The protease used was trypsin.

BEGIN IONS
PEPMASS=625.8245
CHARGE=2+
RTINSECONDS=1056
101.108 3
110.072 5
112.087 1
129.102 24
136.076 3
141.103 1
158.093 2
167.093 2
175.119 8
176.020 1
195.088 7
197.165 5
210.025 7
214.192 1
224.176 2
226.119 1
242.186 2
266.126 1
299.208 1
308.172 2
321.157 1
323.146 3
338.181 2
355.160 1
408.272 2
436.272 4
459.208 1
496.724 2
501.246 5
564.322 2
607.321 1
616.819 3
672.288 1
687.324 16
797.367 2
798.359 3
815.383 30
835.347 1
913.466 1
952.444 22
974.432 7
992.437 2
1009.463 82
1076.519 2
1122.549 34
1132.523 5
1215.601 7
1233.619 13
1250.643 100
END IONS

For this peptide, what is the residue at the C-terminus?
That is arginine (R).

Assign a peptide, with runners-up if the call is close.
KIGHQWYYR
Certainty: confident, 99%

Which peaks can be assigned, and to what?
p+ 1250.643; y7+ 1009.463; y8+ 1122.549; y5+ 815.383; y6+ 952.444; y4+ 687.324; y1+ 175.119; int. GH 195.088; immonium H 110.072; y3+ 501.246; y5-NH3+ 798.359; int. GHQ 323.146; immonium Y 136.076; a1+ 101.108; p-H2O++ 616.819; int. GH-CO 167.093; y2+ 338.181; y7-NH3++ 496.724; int. IGH 308.172; b5+ 564.322; b2+ 242.186; b2-H2O+ 224.176; y7-NH3+ 992.437; y1-NH3+ 158.093; int. HQ 266.126; a2+ 214.192; y2-NH3+ 321.157; b7+ 913.466; immonium R-NH3 112.087; b3+ 299.208

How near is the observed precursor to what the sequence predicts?
The mass error is -0.9 ppm, as the calculated m/z is 625.8251.

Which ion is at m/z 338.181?
You are looking at y2+ at m/z 338.181, which corresponds to the last 2 residues (YR), charge 1+.